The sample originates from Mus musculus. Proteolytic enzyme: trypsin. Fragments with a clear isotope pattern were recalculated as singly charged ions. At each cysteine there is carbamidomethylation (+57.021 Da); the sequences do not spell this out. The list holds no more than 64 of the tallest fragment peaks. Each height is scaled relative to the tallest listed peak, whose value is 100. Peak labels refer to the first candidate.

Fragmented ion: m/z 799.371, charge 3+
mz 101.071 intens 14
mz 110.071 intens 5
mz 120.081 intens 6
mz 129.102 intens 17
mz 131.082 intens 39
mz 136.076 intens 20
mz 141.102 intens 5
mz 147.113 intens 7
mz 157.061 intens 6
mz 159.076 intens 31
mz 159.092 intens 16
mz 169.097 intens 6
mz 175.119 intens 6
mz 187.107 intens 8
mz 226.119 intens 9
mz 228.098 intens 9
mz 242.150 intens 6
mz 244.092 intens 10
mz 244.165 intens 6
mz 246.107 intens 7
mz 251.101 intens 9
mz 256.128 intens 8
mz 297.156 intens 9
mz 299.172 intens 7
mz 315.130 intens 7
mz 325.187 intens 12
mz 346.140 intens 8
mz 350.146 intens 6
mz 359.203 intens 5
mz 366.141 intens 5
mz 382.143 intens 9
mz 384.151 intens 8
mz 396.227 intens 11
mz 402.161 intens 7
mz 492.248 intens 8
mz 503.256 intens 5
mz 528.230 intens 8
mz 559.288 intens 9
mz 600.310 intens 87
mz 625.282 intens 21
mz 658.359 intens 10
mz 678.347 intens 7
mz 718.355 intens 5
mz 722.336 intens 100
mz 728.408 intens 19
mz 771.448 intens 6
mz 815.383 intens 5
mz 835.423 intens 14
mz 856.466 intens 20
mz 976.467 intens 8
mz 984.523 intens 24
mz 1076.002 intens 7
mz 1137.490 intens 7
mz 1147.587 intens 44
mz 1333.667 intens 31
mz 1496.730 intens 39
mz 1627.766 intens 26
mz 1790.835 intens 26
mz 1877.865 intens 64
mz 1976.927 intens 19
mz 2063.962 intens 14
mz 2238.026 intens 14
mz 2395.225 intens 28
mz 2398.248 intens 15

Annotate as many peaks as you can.
600.310: y6, 1877.865: y15, 1147.587: y10, 131.082: a2, 1496.730: y12, 159.076: b2, 1333.667: y11, 1627.766: y13, 1790.835: y14, 984.523: y9, 136.076: immonium Y, 856.466: y8, 728.408: y7, 1976.927: y16, 159.092: immonium W, 101.071: immonium Q, 2238.026: y19, 2063.962: y17, 228.098: b3-H2O, 251.101: int. SY, 382.143: int. SYM, 187.107: int. SV, 402.161: b5-H2O, 315.130: b4-H2O, 1076.002: y18++, 246.107: b3, 169.097: int. SV-H2O, 175.119: y1, 503.256: y5, 359.203: y3

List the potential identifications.
  SASSSVSYMYWYQQKPGSSPR, very high, 99%

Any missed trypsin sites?
The peptide contains none.